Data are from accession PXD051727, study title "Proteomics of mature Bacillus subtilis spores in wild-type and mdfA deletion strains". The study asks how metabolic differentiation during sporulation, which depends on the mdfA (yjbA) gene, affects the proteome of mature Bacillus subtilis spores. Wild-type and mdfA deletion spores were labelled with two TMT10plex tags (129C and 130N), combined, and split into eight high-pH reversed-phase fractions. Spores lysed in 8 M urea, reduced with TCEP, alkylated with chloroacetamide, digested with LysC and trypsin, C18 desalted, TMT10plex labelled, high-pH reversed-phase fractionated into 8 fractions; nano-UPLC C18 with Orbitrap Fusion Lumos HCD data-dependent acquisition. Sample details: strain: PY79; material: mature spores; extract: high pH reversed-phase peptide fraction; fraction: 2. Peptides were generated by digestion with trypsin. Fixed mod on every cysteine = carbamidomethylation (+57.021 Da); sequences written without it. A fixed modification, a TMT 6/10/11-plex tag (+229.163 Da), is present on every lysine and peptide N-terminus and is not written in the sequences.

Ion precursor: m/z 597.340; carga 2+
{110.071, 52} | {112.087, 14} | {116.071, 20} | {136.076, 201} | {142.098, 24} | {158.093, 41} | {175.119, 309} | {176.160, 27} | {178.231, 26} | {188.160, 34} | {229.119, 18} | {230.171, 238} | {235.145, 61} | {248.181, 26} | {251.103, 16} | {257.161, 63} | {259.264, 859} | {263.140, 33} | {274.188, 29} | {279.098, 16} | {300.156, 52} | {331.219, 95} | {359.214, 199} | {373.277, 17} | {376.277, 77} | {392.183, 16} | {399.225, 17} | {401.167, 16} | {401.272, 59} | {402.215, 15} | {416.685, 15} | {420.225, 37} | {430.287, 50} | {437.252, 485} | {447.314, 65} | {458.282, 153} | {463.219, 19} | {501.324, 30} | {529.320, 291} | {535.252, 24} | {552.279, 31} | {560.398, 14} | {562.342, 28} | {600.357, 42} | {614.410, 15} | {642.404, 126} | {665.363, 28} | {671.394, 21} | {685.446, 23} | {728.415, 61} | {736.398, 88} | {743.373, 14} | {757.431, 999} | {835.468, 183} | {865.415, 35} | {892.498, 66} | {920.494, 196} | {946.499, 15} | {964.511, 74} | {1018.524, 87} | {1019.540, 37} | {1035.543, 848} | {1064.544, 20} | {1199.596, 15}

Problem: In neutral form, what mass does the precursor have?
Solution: 1192.665 Da, obtained as 2 × (m/z − 1.00728).

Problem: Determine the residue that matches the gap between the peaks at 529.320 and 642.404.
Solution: The match is leucine or isoleucine (L/I): gap 113.084, residue mass 113.084.

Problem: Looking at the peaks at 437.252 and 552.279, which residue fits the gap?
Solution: The residue matching the gap of 115.027 is aspartate (D), residue mass 115.027.

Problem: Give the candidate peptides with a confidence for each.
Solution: EVALDYVR, very high

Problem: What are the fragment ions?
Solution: 112.087 is imm(R-NH3), 136.076 is imm(Y), 158.093 is y1-NH3+, 175.119 is y1+, 229.119 is internal LD, 230.171 is whole tag, 235.145 is internal YV-CO, 251.103 is internal DY-CO, 257.161 is y2-NH3+, 263.140 is internal YV, 274.188 is y2+, 279.098 is internal DY, 300.156 is internal ALD, 331.219 is a1+, 359.214 is b1+, 392.183 is internal LDY, 399.225 is internal VALD, 420.225 is y3-NH3+, 430.287 is a2+, 437.252 is y3+, 458.282 is b2+, 463.219 is internal ALDY, 501.324 is a3+, 529.320 is b3+, 535.252 is y4-NH3+, 552.279 is y4+, 614.410 is a4+, 642.404 is b4+, 665.363 is y5+, 736.398 is y6+, 757.431 is b5+, 835.468 is y7+, 892.498 is a6+, 920.494 is b6+

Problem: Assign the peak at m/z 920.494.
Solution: Ion b6+ is the peak at m/z 920.494: the first 6 residues (EVALDY), charge 1+.

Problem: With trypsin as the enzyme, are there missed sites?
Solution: Zero.

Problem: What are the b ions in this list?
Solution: b1, b2, b3, b4, b5 and b6.

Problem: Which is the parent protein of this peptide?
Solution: Uncharacterized protein YukJ (yukJ, C0SPB1), residues 86 to 93.